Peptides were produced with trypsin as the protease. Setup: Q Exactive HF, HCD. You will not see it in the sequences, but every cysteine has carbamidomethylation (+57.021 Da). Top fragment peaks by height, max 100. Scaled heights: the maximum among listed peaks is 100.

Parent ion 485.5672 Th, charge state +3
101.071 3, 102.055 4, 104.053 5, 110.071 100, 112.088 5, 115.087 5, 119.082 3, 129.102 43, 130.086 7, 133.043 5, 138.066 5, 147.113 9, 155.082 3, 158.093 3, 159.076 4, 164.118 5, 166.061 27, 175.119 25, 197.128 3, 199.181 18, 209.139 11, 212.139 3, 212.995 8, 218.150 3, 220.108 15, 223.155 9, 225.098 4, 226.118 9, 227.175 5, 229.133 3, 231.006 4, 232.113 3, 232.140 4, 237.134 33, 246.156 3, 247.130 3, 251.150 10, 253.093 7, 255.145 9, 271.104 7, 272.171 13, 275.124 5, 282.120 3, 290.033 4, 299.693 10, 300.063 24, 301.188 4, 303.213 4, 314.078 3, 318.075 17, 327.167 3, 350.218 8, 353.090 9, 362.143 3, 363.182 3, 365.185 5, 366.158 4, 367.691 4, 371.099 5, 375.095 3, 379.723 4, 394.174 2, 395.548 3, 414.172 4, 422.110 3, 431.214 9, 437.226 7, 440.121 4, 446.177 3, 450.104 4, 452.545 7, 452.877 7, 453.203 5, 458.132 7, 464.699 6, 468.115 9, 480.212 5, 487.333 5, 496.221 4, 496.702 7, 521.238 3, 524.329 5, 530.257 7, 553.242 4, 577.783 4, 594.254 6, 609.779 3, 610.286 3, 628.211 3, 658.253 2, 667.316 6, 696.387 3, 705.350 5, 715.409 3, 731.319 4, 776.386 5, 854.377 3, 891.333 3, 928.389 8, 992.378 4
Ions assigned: 104.05 Imm-M | 110.07 Imm-H | 129.10 y(1)-H2O | 130.09 y(1)-NH3 | 133.04 Imm-C(cam) | 147.11 y(1) | 209.14 a(2) | 218.15 y(2) | 237.13 b(2) | 301.19 y(3)-CH4SO | 350.22 b(3) | 365.19 y(3) | 366.16 y(6)++ | 446.18 y(7)++ | 452.55 y(11)+++ | 452.88 y(11)+++ 13C | 464.70 y(8)-CH4SO++ | 480.21 y(4) | 496.70 y(8)++ | 530.26 y(5)-CH4SO | 553.24 y(9)++ | 577.78 y(10)-CH4SO++ | 594.25 y(5) | 609.78 y(10)++ | 610.29 y(10)++ 13C | 667.32 y(6)-CH4SO | 731.32 y(6) | 928.39 y(8)-CH4SO
Proposed peptide: VHLITCHNDM[+15.9949]AK, high
Modified residues: oxidation on M10; Monoisotopic mass: 1453.6806 Da; Precursor mass error: -0.6 ppm; Share of listed intensity explained: 42%; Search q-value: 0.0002; Measured neutral mass: 1453.680 Da; Order not fixed by the main ion series: none